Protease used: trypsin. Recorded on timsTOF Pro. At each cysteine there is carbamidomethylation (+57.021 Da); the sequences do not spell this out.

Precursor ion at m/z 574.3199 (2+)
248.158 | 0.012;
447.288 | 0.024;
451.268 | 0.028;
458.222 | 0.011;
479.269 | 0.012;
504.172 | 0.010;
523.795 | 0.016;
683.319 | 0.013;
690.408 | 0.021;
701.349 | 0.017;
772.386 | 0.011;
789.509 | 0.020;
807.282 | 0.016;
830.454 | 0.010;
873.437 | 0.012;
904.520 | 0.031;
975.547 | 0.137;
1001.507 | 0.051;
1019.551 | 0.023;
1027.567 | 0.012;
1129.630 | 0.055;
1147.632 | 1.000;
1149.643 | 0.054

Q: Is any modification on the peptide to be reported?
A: Modifications to report: none.

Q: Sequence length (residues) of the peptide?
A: It has 11 residues.

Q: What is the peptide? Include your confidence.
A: TAADVKDATKK, probability 99%

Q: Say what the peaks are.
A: y(4) (447.288), y(6) (690.408), y(8) (904.520), y(9) (975.547), y(10)^2 (523.795), b(5) (458.222), b(7) (701.349), b(8) (772.386), b(9) (873.437), b(10) (1001.507), y(9)-H2O^2 (479.269), precursor (1147.632)

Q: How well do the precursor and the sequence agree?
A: Theoretical m/z 574.3195; mass error +0.7 ppm.

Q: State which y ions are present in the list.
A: y4, y6, y8, y9 and y10.

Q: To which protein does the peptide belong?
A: Late embryogenesis abundant protein (SAMN05444388_101126, A0A1M6RQP1), residues 93 to 103.